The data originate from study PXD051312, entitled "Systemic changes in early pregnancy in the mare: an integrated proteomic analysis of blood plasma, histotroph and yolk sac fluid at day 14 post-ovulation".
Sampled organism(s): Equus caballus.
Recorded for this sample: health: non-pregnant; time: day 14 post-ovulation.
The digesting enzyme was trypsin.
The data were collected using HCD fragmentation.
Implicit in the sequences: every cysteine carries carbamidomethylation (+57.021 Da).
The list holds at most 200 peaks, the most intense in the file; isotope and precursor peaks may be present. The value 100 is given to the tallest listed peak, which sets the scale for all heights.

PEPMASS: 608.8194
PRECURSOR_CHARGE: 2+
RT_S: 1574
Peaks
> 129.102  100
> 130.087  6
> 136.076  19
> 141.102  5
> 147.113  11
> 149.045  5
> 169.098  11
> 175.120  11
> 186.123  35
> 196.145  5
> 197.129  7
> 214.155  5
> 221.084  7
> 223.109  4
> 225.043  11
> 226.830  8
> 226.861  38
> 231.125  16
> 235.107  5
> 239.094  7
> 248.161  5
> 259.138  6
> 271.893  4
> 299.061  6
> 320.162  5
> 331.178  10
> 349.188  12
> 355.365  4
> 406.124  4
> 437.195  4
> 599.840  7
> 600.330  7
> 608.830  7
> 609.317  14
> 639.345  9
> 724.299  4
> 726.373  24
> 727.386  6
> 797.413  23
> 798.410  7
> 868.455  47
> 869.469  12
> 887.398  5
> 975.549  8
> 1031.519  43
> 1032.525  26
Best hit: GKYAASSYLTR
Reliability: confident
Elemental formula: C54H85N15O17 | Calculated monoisotopic mass: 1215.6248 Da | Share of listed intensity explained: 46% | Backbone bonds with an ion: 6 of 10 | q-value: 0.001 | Measured neutral mass: 1215.624 Da | Cleavage: one end was not made by the enzyme
Fragment annotation: {"868.455": "y8", "1031.519": "y9", "186.123": "b2", "1032.525": "y9 13C", "726.373": "y6", "797.413": "y7", "136.076": "imm Y", "349.188": "b3", "169.098": "b2-NH3", "175.120": "y1", "331.178": "b3-H2O", "639.345": "y5", "798.410": "y7 13C", "259.138": "y2-NH3", "235.107": "int(YA)"}